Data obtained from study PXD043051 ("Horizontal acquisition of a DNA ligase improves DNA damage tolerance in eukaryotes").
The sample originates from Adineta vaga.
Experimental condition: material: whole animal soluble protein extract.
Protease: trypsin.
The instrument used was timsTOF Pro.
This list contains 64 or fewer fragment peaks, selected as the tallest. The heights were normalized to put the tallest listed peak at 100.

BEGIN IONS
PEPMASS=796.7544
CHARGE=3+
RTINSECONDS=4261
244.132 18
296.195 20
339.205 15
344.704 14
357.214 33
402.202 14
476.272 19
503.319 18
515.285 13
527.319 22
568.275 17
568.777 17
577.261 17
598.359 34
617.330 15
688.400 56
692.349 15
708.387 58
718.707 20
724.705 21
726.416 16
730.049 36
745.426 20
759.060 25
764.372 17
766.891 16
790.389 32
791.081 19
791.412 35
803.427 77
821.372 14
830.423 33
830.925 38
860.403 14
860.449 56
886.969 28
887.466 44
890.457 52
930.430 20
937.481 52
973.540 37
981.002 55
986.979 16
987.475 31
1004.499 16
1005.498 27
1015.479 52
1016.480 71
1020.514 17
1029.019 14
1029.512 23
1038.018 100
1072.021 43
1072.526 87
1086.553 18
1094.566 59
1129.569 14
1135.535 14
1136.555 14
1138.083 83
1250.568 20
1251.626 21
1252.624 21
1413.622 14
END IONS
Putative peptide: LSLNSTIEDYREQVHIEITK
Est. probability: 0.90
Elemental formula: C104H170N28O36
Error: +3.4 ppm
Share of listed intensity explained: 41%
Cleavages seen: 9 of 19
Neutral mass: 2387.241 Da
Order taken from the database: E8-D9, R11-K20
Labelled peaks: 296.195 -> b3-H2O | 402.202 -> internal-SLNS | 515.285 -> b5 | 692.349 -> y17^3 | 708.387 -> y11^2 | 730.049 -> y18^3 | 759.060 -> y19^3 | 791.081 -> precursor-NH3^3 | 791.412 -> precursor-NH3^3 iso1 | 830.423 -> y13^2 | 830.925 -> y13^2 iso1 | 886.969 -> y14^2 | 887.466 -> y14^2 iso1 | 937.481 -> y15^2 | 981.002 -> y16^2 | 1005.498 -> b17-H2O^2 | 1029.019 -> y17-H2O^2 | 1029.512 -> y17-NH3^2 | 1038.018 -> y17^2 | 1094.566 -> y18^2 | 1129.569 -> y19-NH3^2 | 1136.555 -> b10 | 1138.083 -> y19^2